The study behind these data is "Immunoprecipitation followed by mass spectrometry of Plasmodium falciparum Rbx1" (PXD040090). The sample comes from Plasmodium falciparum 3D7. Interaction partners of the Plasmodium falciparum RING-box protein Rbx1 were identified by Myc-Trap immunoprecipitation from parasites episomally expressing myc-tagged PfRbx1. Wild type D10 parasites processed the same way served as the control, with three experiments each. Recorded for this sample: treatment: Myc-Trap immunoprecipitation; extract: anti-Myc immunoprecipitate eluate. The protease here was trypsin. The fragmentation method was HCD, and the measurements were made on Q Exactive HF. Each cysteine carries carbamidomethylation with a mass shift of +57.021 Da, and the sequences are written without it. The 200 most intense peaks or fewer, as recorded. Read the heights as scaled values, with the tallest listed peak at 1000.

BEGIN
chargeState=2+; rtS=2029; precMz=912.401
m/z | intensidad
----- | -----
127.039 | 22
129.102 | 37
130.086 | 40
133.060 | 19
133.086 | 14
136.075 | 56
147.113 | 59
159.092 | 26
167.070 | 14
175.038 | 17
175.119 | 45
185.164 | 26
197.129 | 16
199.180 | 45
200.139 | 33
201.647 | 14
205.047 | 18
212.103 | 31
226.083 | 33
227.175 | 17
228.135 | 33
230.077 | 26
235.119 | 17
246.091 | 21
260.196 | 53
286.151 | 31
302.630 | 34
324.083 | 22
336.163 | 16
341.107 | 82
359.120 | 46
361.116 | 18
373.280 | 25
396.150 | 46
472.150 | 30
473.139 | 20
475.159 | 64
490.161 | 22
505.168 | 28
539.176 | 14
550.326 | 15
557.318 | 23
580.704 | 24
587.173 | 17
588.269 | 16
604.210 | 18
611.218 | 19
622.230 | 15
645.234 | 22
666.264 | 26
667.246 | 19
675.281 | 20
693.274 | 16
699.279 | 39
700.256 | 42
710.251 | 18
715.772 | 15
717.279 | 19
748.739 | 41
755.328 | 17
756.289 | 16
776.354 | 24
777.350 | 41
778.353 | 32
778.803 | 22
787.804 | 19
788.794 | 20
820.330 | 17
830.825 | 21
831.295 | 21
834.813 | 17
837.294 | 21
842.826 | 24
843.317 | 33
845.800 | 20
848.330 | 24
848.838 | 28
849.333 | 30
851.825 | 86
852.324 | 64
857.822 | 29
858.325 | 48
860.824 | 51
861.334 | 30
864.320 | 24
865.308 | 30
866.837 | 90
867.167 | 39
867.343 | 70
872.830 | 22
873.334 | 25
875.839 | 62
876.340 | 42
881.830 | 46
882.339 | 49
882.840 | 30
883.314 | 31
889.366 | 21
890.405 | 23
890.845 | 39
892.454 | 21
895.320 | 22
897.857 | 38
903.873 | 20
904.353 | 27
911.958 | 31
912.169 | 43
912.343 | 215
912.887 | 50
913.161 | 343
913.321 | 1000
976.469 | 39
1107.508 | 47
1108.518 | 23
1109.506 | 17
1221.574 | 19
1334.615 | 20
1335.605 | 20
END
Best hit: ENDMNIMENDMNIIK
Reliability: very high, 99%
Protein: Zinc finger protein, putative (PF3D7_0308100, O77322) | Position in protein: 289-303 | Observed mass: 1822.787 Da | Termini: one end was not made by the enzyme
Labelled peaks: 129.102 y1-H2O, 130.086 y1-NH3, 147.113 y1, 226.083 b2-H2O, 260.196 y2, 341.107 b3-H2O, 359.120 b3, 361.116 internal NDM, 373.280 y3, 472.150 b4-H2O, 473.139 b4-NH3, 475.159 internal NDMN, 490.161 b4, 587.173 b5-NH3, 604.210 b5, 699.279 b6-H2O, 700.256 b6-NH3, 717.279 b6, 820.330 a7, 831.295 b7-NH3, 848.330 b7, 903.873 parent-NH3++, 976.469 y8, 1107.508 y9, 1108.518 y9 M+1